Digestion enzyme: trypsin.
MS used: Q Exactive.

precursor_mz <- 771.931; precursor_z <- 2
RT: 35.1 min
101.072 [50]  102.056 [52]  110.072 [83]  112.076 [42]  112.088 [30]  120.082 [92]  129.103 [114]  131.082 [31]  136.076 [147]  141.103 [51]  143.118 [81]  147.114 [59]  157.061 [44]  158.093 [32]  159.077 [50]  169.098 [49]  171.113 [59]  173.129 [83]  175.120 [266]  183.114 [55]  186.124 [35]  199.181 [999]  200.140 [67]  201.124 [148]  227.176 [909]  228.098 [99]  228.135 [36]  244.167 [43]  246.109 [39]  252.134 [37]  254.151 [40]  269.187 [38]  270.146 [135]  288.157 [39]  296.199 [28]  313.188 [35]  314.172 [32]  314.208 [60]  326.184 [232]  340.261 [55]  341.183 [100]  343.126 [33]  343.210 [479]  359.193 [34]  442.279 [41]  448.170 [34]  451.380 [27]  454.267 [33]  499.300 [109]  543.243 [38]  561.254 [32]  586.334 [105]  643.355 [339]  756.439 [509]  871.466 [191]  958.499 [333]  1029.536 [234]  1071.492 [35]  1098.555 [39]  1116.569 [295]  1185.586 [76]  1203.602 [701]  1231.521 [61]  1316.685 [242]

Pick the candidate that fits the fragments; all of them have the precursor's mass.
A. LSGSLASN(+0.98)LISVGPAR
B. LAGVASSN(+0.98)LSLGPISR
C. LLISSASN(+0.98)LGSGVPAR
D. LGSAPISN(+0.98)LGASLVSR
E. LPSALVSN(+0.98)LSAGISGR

Option C.

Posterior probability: 99%
Peak assignments: 112.088 is immonium R-NH3, 131.082 is int(SA-CO), 141.103 is int(PA-CO), 143.118 is int(LG-CO), 158.093 is y(1)-NH3, 159.077 is int(SA), 169.098 is int(PA), 171.113 is int(LG), 173.129 is int(IS-CO), 175.120 is y(1), 183.114 is int(IS-H2O), 199.181 is a(2), 201.124 is int(IS), 227.176 is b(2), 228.098 is int(SSA-H2O), 246.109 is int(SSA), 254.151 is int(GVP), 270.146 is int(ISS-H2O), 288.157 is int(ISS), 296.199 is int(LIS-H2O), 314.208 is int(LIS), 326.184 is y(3)-NH3, 340.261 is b(3), 341.183 is int(SGVP), 343.210 is y(3), 359.193 is int(ISSA), 442.279 is y(4), 499.300 is y(5), 586.334 is y(6), 643.355 is y(7), 756.439 is y(8), 871.466 is y(9), 958.499 is y(10), 1029.536 is y(11), 1098.555 is y(12)-H2O, 1116.569 is y(12), 1185.586 is y(13)-H2O, 1203.602 is y(13), 1316.685 is y(14)